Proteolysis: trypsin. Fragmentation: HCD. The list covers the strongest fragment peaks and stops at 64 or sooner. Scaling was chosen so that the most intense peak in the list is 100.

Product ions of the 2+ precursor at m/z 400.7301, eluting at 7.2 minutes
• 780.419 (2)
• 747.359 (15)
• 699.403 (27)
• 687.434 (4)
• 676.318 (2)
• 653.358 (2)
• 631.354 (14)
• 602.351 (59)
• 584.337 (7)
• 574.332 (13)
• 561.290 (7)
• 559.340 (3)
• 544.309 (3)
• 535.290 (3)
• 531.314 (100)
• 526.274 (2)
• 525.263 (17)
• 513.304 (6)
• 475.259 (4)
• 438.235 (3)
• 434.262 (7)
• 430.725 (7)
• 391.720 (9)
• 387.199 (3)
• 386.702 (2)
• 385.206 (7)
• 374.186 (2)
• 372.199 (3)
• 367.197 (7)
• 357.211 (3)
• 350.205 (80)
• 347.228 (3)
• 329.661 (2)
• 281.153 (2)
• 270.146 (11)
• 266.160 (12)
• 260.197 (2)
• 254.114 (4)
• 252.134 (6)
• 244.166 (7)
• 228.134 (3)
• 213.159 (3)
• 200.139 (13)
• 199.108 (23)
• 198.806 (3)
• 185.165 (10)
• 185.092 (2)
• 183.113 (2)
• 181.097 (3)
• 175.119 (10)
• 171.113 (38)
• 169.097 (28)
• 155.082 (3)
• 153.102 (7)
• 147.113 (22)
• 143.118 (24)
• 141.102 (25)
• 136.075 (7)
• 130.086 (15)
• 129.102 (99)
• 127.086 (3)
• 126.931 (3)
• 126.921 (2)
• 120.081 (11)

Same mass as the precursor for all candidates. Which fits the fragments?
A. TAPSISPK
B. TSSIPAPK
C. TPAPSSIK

Answer: C

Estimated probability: 99%
Fragment ions: 531.314 y_5; 129.102 y_1-H2O; 350.205 y_7++; 602.351 y_6; 171.113 a_2; 169.097 internal PA; 699.403 y_7; 141.102 internal PA-CO; 199.108 b_2; 147.113 y_1; 130.086 y_1-NH3; 266.160 y_5++; 270.146 b_3; 391.720 parent-H2O++; 584.337 y_6-H2O; 434.262 y_4; 367.197 b_4; 385.206 internal PSSI; 252.134 b_3-H2O; 513.304 y_5-H2O; 347.228 y_3; 181.097 b_2-H2O; 260.197 y_2; 185.092 internal PS